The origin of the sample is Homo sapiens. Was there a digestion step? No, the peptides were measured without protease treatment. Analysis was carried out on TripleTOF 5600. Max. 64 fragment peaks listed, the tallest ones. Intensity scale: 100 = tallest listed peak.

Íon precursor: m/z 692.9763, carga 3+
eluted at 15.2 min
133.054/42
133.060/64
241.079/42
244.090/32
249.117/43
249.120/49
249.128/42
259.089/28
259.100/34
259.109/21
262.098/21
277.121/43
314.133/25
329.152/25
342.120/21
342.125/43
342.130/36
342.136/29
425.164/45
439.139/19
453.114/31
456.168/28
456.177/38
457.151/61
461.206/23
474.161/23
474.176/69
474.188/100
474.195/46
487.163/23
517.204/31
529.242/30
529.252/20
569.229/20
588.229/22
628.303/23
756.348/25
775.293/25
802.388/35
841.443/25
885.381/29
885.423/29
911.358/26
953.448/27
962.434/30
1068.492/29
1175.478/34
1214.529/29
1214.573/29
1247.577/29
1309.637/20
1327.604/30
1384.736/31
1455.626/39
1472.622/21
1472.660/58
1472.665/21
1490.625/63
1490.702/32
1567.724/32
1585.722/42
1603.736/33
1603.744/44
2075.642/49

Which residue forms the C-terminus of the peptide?
N, that is, asparagine.

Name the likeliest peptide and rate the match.
EFEEAEQVREENLPDEN 99%

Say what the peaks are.
- 133.060: y1
- 244.090: y2-H2O
- 249.120: a2
- 259.109: b2-H2O
- 262.098: y2
- 277.121: b2
- 329.152: AEQ internal
- 342.130: PDE internal
- 456.177: y4-H2O
- 457.151: y4-NH3
- 474.188: y4
- 517.204: b4-H2O
- 529.242: REEN internal
- 588.229: b5-H2O
- 802.388: b13²⁺
- 962.434: b8
- 1214.573: y10
- 1247.577: b10
- 1472.622: b12-H2O
- 1490.625: b12
- 1585.722: b13-H2O
- 1603.736: b13